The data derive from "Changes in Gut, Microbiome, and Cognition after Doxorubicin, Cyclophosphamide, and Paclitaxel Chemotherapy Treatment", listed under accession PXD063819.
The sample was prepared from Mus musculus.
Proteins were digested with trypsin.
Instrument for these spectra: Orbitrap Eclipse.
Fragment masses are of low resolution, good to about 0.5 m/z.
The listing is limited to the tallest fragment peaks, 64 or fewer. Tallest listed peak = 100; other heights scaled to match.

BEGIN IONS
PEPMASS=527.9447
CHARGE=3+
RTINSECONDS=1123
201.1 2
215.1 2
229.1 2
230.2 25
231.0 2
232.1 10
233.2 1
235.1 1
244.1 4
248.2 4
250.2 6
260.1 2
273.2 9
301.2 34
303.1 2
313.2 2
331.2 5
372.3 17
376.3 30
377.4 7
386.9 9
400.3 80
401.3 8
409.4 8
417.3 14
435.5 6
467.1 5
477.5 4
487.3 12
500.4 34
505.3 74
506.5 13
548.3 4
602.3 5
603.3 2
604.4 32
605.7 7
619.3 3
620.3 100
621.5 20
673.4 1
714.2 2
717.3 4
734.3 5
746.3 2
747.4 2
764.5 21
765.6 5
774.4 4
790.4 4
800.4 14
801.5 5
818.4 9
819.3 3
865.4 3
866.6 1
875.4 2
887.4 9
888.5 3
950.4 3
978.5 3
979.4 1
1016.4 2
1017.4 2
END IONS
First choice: [+229.1629]-TSSDPTC[+57.0215]VEK[+229.1629] - 99%
Modified residues: a TMT 6/10/11-plex tag on the N-terminus, carbamidomethylation on C7 and a TMT 6/10/11-plex tag on K10
Formula: C60[13C]8H114N14[15N]2O24S
Calculated mass: 1580.8122 Da
Error: +0.1 ppm
Matched intensity: 62%
Bonds covered: 6 of 9
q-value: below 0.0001
Protein: Exportin-1 (Xpo1, Q6P5F9)
Protein positions: 113-122
Species: Mus musculus
Fragment matches: 331.2 = b1, 376.3 = y1, 377.4 = y1 M+1, 400.3 = b2-H2O, 401.3 = b2-H2O M+1, 487.3 = b3-H2O or y2-H2O, 505.3 = y2 or b3, 602.3 = b4-H2O, 603.3 = b4-H2O M+1, 604.4 = y3, 620.3 = b4, 621.5 = b4 M+1, 717.3 = b5, 764.5 = y4, 765.6 = y4 M+1, 800.4 = b6-H2O, 801.5 = b6-H2O M+1, 818.4 = b6, 819.3 = b6 M+1, 865.4 = y5, 866.6 = y5 M+1, 978.5 = b7, 979.4 = b7 M+1